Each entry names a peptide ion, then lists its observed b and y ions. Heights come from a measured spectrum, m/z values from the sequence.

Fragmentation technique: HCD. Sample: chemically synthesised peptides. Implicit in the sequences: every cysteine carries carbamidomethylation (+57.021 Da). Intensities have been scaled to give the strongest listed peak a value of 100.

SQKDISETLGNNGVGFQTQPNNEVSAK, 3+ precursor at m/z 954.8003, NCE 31
[147.113,4] [y1] / [216.098,6] [b2] / [218.150,4] [y2] / [230.114,3] [b4++] /
[305.182,18] [y3] / [404.250,8] [y4] / [429.719,7] [y8++] / [459.220,9] [b4] /
[533.293,5] [y5] / [572.304,11] [b5] / [644.312,2] [b12++] / [647.336,5] [y6] /
[659.336,3] [b6] / [672.823,9] [b13++] / [761.379,4] [y7] / [788.378,7] [b7] /
[858.432,100] [y8] / [889.426,6] [b8] / [930.945,1] [y18++] / [986.490,10] [y9] /
[987.487,4] [y19++] / [1002.510,8] [b9] / [1059.532,3] [b10] / [1087.538,26] [y10] /
[1173.575,3] [b11] / [1215.596,9] [y11] / [1287.618,3] [b12] / [1344.639,3] [b13] /
[1362.665,3] [y12] / [1419.686,19] [y13] / [1443.707,3] [b14] / [1500.729,1] [b15] /
[1575.776,2] [y15]

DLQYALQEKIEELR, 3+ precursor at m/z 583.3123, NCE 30
[175.119,5] [y1] / [229.118,21] [b2] / [288.203,17] [y2] / [357.177,11] [b3] /
[394.237,2] [y6++] / [417.246,5] [y3] / [458.759,3] [y7++] / [520.240,2] [b4] /
[522.788,12] [y8++] / [546.288,12] [y4] / [579.330,26] [y9++] / [614.848,44] [y10++] /
[659.372,15] [y5] / [696.380,100] [y11++] / [760.409,38] [y12++] / [787.467,11] [y6] /
[916.510,15] [y7] / [1044.568,11] [y8] / [1157.652,5] [y9] / [1228.690,4] [y10]

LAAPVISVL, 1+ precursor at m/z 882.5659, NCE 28
[185.128,5] [b2] / [231.170,9] [y2] / [256.166,11] [b3] / [318.202,4] [y3] /
[353.218,35] [b4] / [431.286,12] [y4] / [452.287,100] [b5] / [565.371,68] [b6] /
[627.408,93] [y6] / [652.403,31] [b7] / [698.445,29] [y7] / [751.471,14] [b8]

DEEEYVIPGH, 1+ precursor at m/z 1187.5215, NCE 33
[156.077,46] [y1] / [213.098,16] [y2] / [245.077,8] [b2] / [310.151,100] [y3] /
[374.119,12] [b3] / [423.235,17] [y4] / [503.162,28] [b4] / [666.225,25] [b5] /
[765.294,12] [b6] / [878.378,1] [b7]

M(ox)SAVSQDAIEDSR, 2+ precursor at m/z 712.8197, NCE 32
[175.119,4] [y1] / [235.075,72] [b2] / [262.151,41] [y2] / [306.112,53] [b3] /
[377.178,17] [y3] / [405.180,11] [b4] / [492.212,2] [b5] / [506.221,13] [y4] /
[560.267,2] [y10++] / [619.305,12] [y5] / [690.342,24] [y6] / [805.369,26] [y7] /
[933.427,21] [y8] / [1020.459,100] [y9] / [1119.528,46] [y10] / [1190.565,20] [y11] /
[1277.597,7] [y12]

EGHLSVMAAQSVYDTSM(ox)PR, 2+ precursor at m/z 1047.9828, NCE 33
[272.172,7] [y2] / [324.130,100] [b3] / [419.207,9] [y3] / [437.214,34] [b4] /
[506.239,29] [y4] / [524.246,31] [b5] / [607.287,21] [y5] / [623.315,27] [b6] /
[754.355,18] [b7] / [825.392,9] [b8] / [885.377,8] [y7] / [896.429,6] [b9] /
[1071.478,5] [y9] / [1270.573,21] [y11] / [1341.610,8] [y12] / [1472.651,9] [y13] /
[1658.751,6] [y15]

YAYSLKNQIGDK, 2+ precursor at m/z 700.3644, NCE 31
[147.113,25] [y1] / [235.108,69] [b2] / [262.140,14] [y2] / [319.161,50] [y3] /
[398.171,17] [b3] / [401.725,3] [y7++] / [432.245,17] [y4] / [458.267,6] [y8++] /
[485.203,11] [b4] / [501.783,25] [y9++] / [560.304,8] [y5] / [583.314,100] [y10++] /
[618.833,53] [y11++] / [674.347,42] [y6] / [802.442,47] [y7] / [840.425,6] [b7] /
[915.526,25] [y8] / [968.484,8] [b8] / [1002.558,50] [y9] / [1081.568,8] [b9] /
[1165.621,33] [y10] / [1236.658,6] [y11] / [1253.616,6] [b11]

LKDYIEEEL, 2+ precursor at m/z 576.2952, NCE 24
[132.102,69] [y1] / [242.186,16] [b2] / [261.145,17] [y2] / [357.213,7] [b3] /
[390.187,10] [y3] / [446.227,9] [b7++] / [510.748,27] [b8++] / [519.230,18] [y4] /
[520.277,37] [b4] / [632.314,6] [y5] / [633.361,44] [b5] / [762.403,30] [b6] /
[891.446,53] [b7] / [910.404,3] [y7] / [1020.488,100] [b8] / [1038.499,10] [y8]

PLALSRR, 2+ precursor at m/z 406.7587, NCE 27
[175.119,100] [y1] / [211.144,54] [b2] / [266.172,6] [y4++] / [282.181,43] [b3] /
[301.690,26] [y5++] / [358.232,53] [y6++] / [418.252,18] [y3] / [531.336,24] [y4] /
[602.373,97] [y5] / [638.398,38] [b6] / [715.457,40] [y6]